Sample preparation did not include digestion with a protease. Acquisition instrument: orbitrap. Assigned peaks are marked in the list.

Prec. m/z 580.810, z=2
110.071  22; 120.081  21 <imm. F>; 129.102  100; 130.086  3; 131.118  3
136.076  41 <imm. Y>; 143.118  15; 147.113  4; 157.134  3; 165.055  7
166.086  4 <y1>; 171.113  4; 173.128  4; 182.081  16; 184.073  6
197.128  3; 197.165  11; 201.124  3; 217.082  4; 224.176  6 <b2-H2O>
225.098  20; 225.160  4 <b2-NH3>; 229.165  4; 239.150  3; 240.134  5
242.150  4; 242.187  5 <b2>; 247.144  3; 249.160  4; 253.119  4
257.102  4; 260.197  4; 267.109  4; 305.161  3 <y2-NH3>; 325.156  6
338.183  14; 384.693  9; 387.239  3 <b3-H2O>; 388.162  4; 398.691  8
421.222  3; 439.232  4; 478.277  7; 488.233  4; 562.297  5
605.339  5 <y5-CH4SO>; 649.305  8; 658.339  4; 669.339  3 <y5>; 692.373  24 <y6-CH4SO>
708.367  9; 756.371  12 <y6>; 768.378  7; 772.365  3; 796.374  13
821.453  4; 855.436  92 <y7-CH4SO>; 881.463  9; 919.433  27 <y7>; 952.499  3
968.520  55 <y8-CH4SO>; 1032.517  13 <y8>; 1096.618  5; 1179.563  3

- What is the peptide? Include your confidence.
  KLYSTM(ox)VRF
Certainty: 0.99
Other possibilities: none found

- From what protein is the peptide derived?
  AT-rich interactive domain-containing protein 1A (ARID1A, O14497), residues 2146 to 2154.

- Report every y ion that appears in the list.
  y1, y5, y6, y7 and y8.

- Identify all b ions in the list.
  b2.